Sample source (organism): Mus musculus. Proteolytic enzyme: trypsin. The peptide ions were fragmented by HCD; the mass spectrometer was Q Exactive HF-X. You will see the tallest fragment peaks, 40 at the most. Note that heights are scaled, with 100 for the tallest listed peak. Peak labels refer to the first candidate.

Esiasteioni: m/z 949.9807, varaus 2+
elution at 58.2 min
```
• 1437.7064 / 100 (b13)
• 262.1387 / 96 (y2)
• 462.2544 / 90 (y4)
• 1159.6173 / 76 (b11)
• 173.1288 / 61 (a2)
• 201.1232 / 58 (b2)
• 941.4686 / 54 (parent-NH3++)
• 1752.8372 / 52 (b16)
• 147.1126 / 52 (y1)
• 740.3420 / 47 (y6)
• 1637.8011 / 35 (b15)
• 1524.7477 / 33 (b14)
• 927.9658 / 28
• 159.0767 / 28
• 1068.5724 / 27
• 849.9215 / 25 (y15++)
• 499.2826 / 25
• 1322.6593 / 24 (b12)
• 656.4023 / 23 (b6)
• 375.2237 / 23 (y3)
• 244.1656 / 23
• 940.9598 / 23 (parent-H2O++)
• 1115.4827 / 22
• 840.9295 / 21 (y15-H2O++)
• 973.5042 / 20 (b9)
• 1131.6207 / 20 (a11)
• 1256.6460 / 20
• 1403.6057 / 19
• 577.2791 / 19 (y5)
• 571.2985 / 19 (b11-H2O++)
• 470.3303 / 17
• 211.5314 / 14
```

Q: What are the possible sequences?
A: TVVTVREGMSVYDSLDK
Match probability: 99%

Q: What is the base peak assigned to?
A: Peak m/z 1437.7064 -> b13: the first 13 residues (TVVTVREGMSVYD), charge 1+.

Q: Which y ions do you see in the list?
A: y1, y2, y3, y4, y5, y6 and y15.

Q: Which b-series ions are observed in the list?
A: b2, b6, b9, b11, b12, b13, b14, b15 and b16.

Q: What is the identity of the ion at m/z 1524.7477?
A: At m/z 1524.7477 the ion is b14, which denotes the first 14 residues (TVVTVREGMSVYDS), charge 1+.